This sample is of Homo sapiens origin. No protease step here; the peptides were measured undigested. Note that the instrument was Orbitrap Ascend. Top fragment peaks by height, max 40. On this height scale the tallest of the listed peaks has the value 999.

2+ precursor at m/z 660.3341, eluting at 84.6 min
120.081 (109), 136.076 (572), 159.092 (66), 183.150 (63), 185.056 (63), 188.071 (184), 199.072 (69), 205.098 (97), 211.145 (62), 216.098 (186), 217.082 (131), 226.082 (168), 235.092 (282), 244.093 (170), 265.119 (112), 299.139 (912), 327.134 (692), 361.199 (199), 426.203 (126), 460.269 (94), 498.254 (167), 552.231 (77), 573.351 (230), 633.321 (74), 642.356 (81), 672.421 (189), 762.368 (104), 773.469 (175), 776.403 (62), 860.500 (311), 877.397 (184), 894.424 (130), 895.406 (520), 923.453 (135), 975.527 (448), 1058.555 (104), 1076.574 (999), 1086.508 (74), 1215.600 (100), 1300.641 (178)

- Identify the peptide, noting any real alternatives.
  NETDSTVLVRW
ID confidence: confident, 99%

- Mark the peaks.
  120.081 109 unassigned
136.076 572 unassigned
159.092 66 Imm-W
183.150 63 unassigned
185.056 63 unassigned
188.071 184 unassigned
199.072 69 internal TD-H2O
205.098 97 y1
211.145 62 unassigned
216.098 186 a2
217.082 131 internal TD
226.082 168 b2-H2O
235.092 282 unassigned
244.093 170 b2
265.119 112 unassigned
299.139 912 unassigned
327.134 692 b3-H2O
361.199 199 y2
426.203 126 unassigned
460.269 94 y3
498.254 167 unassigned
552.231 77 unassigned
573.351 230 y4
633.321 74 unassigned
642.356 81 unassigned
672.421 189 y5
762.368 104 unassigned
773.469 175 y6
776.403 62 unassigned
860.500 311 y7
877.397 184 unassigned
894.424 130 unassigned
895.406 520 unassigned
923.453 135 unassigned
975.527 448 y8
1058.555 104 y9-H2O
1076.574 999 y9
1086.508 74 unassigned
1215.600 100 unassigned
1300.641 178 unassigned

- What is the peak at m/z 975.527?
  At m/z 975.527 the ion is y8, which denotes the last 8 residues (DSTVLVRW), charge 1+.